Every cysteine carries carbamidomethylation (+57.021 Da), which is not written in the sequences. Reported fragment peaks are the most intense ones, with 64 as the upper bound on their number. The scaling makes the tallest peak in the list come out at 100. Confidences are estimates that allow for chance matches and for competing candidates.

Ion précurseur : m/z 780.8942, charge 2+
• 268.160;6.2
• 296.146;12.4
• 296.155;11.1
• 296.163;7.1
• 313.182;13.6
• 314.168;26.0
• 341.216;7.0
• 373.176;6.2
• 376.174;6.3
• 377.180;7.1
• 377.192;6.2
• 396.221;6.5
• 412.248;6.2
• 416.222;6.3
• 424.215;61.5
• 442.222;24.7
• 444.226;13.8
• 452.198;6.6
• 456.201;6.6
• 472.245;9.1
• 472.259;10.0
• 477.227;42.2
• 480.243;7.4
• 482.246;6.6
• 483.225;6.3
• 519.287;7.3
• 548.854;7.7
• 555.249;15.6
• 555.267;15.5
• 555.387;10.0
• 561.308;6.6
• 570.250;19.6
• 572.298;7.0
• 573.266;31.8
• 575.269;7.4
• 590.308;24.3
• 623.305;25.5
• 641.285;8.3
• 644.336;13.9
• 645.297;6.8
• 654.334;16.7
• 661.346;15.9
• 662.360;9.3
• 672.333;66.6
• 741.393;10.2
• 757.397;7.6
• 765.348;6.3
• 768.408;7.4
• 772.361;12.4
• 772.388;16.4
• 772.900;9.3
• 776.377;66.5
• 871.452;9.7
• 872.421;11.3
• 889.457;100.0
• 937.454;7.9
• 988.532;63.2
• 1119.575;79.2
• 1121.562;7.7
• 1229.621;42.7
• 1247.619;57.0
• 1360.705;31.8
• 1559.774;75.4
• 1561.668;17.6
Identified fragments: [(477.227, "y4"), (590.308, "y5 +L"), (661.346, "y6 +A"), (776.377, "y7 +D"), (889.457, "y8 +L"), (988.532, "y9 +V"), (1247.619, "y11 +QM"), (1360.705, "y12 +I"), (314.168, "b3 +EAI"), (442.222, "b4 +Q"), (573.266, "b5 +M"), (672.333, "b6 +V"), (572.298, "y5-H2O"), (871.452, "y8-H2O"), (872.421, "y8-NH3"), (1229.621, "y11-H2O"), (296.155, "b3-H2O"), (424.215, "b4-H2O"), (555.249, "b5-H2O"), (644.336, "a6"), (772.388, "parent-NH3(2+)"), (444.226, "AIQM internal")]
Shortlist: {"EAIQMVLDALTNDK": "very strong"}
PTMs: none
Elemental formula: C66H113N17O24S
Monoisotopic mass: 1559.7865 Da
Precursor error: -8.1 ppm
Matched intensity: 59%
Backbone bonds with an ion: 9 of 13
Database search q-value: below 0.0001
Observed mass: 1559.774 Da

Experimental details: Proteins were cut into peptides with trypsin.